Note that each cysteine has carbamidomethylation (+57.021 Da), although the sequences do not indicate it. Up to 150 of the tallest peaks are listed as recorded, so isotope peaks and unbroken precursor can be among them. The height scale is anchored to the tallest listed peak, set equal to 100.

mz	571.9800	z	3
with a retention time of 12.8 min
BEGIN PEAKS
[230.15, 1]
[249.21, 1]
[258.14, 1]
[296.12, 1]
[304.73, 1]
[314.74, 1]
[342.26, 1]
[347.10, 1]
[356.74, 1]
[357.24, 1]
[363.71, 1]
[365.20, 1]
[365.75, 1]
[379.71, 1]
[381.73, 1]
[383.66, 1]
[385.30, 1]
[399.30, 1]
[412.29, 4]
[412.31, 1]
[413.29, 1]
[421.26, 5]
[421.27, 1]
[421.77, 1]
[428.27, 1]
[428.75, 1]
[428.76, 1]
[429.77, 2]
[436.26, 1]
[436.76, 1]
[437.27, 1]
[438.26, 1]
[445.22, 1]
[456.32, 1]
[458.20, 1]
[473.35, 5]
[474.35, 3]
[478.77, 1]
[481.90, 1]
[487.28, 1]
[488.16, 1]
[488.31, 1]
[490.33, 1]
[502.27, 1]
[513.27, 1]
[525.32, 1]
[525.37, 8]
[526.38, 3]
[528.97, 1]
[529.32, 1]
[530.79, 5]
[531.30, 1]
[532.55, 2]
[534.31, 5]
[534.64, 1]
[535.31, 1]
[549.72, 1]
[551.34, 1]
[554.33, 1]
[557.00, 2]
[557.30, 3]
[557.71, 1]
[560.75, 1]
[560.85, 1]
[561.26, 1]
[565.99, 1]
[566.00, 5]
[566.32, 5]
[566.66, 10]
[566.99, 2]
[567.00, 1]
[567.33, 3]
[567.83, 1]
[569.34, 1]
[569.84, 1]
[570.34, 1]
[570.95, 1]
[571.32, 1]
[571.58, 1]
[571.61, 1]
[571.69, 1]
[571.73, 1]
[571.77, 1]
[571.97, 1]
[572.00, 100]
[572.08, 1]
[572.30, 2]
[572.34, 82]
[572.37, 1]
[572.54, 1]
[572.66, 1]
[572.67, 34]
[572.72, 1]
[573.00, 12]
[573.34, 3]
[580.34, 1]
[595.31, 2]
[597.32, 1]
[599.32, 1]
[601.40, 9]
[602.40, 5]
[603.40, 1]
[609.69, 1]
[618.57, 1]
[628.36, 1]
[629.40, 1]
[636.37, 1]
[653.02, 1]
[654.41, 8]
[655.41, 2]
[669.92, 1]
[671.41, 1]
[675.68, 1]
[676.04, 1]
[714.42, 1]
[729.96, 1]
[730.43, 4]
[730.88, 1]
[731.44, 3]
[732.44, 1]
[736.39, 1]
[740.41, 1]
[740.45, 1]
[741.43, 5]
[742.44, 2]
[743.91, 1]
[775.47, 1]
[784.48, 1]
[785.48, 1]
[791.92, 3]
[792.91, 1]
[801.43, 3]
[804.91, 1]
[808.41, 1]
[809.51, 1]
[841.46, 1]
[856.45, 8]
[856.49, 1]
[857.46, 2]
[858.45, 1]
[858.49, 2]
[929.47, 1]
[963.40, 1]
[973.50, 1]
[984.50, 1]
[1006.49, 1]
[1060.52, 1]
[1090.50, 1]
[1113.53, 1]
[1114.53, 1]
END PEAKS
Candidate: ARAIIESDQEQGRKL, 99%
PTMs: none
Calculated mass: 1712.9169 Da
Precursor mass error: +0.7 ppm
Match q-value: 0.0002
Protein match: Secernin-1 (SCRN1, Q12765)
Residues: 354-368
Fragment ions:
473.35  y4
601.40  y5 +Q
730.43  y6 +E
858.49  y7 +Q
429.77  y7++
973.50  y8 +D
487.28  y8++
1060.52  y9 +S
530.79  y9++
595.31  y10++ +E
743.91  y13++ +AII
412.29  b4
525.37  b5 +I
654.41  b6 +E
741.43  b7 +S
856.45  b8 +D
428.75  b8++
984.50  b9 +Q
1113.53  b10 +E
557.30  b10++
791.92  b14++
399.30  y3-NH3
456.32  y4-NH3
636.37  b6-H2O
566.00  p-H2O+++
526.38  b5 isotope
602.40  y5 isotope
655.41  b6 isotope
742.44  b7 isotope

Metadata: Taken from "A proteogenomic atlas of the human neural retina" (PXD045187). This sample is of Homo sapiens origin. The protein sample was treated with chymotrypsin for digestion. Instrument for these spectra: timsTOF Pro 2. Fragment masses are of low resolution, good to about 0.5 m/z.